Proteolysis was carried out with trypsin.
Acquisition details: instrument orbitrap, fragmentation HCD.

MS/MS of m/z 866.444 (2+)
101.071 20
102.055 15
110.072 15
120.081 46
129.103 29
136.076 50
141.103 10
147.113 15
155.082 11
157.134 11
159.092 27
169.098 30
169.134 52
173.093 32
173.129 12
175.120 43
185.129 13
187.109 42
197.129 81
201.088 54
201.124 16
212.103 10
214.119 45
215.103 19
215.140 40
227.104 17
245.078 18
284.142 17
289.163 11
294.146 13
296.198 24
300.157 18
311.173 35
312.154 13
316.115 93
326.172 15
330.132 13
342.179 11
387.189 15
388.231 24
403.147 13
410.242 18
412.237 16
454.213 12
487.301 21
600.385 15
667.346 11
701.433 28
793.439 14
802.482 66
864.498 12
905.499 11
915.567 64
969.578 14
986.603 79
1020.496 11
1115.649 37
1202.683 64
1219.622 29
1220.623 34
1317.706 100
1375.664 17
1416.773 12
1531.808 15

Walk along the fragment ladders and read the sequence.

The precursor appears at m/z 866.444 with charge 2+; its neutral mass is 1730.873 Da.

y ladder, read from the C-terminal end, beginning with water plus a proton (19.018):
y1 175.120: +156.102 = R
y2 289.163: +114.043 = N
y3 388.231: +99.068 = V
y4 487.301: +99.070 = V
y5 600.385: +113.084 = L/I
y6 701.433: +101.048 = T
y7 802.482: +101.049 = T
y8 915.567: +113.085 = L/I
y9 986.603: +71.036 = A
y10 1115.649: +129.046 = E
y11 1202.683: +87.034 = S
y12 1317.706: +115.023 = D
y13 1416.773: +99.067 = V
y14 1531.808: +115.035 = D
From: last y ion; to: whole peptide (MH+); difference: 200.07 = a mass that would fit A + E, or C + P

b ions in order from the N-terminus, measured from a proton (1.007):
b2 201.088: +200.081 = a mass that would fit A + E, or C + P
b3 316.115: +115.027 = D

Together the steps give (200.081 Da)DVDSEALTTLVVNR, with each open stretch written as its mass. Leu and Ile weigh the same, so both are written L.

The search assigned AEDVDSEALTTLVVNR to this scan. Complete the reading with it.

Gap 200.081 -> AE (200.080)
Whole peptide: calculated 1730.869 Da, measured 1730.873.

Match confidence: confident
Marked peaks: y12 at 1317.706 | b3 at 316.115 | int LT-H2O at 197.129 | y9 at 986.603 | y7 at 802.482 | y8 at 915.567 | y11 at 1202.683 | b2 at 201.088 | int VN at 214.119 | y1 at 175.120 | int DV-CO at 187.109 | int LT at 215.140 | y10 at 1115.649 | a2 at 173.093 | y6 at 701.433 | y3 at 388.231 | y4 at 487.301 | int DV at 215.103 | int ED at 245.078 | E immonium at 102.055 | y14 at 1531.808 | y5 at 600.385 | y9-NH3 at 969.578 | int DSEA at 403.147 | int AL at 185.129 | int DVD at 330.132 | y13 at 1416.773 | y2 at 289.163 | int AL-CO at 157.134